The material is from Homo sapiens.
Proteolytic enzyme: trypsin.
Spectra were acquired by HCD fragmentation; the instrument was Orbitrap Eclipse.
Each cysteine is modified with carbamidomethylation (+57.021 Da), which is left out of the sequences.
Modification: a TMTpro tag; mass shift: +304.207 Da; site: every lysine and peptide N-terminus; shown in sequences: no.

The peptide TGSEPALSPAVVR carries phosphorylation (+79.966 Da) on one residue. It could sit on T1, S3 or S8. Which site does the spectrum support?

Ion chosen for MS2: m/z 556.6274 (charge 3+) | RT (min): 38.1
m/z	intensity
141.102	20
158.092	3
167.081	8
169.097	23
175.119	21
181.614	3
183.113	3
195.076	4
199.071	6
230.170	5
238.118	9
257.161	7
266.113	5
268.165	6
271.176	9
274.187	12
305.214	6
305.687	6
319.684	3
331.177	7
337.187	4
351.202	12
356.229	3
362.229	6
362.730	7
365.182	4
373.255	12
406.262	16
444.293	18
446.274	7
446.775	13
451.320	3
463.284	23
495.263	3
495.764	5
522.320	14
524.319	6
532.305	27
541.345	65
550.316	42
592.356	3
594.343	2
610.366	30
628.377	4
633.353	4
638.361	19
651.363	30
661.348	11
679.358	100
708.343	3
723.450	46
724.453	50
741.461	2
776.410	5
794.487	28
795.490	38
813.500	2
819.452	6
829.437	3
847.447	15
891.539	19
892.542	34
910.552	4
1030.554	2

b3 at 550.316, b4 at 679.358 and b6 at 847.447 will fit S8 but will not fit S3. Placement on S8 fits b2 at 463.284, b3 at 550.316 and b4 at 679.358; placement on T1 does not. It sits on S8: TGSEPALS[Phospho]PAVVR.

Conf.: 99%
Annotation:
ion	m/z
internal PA-CO	141.102
y1-NH3	158.092
internal PA	169.097
y1	175.119
y2-NH3	257.161
internal PAV	268.165
y5(2+)	271.176
y2	274.187
tag ion	305.214
y6-H3PO4(2+)	305.687
y3-NH3	356.229
y7-H3PO4(2+)	362.229
y3	373.255
b1	406.262
y4	444.293
y9-H3PO4(2+)	446.274
b2	463.284
y9(2+)	495.263
a3	522.320
y5-NH3	524.319
b3-H2O	532.305
y5	541.345
b3	550.316
y6-H3PO4	610.366
a4	651.363
b4-H2O	661.348
b4	679.358
y6	708.343
y7-H3PO4	723.450
b5	776.410
y8-H3PO4	794.487
a6	819.452
b6-H2O	829.437
b6	847.447
y9-H3PO4	891.539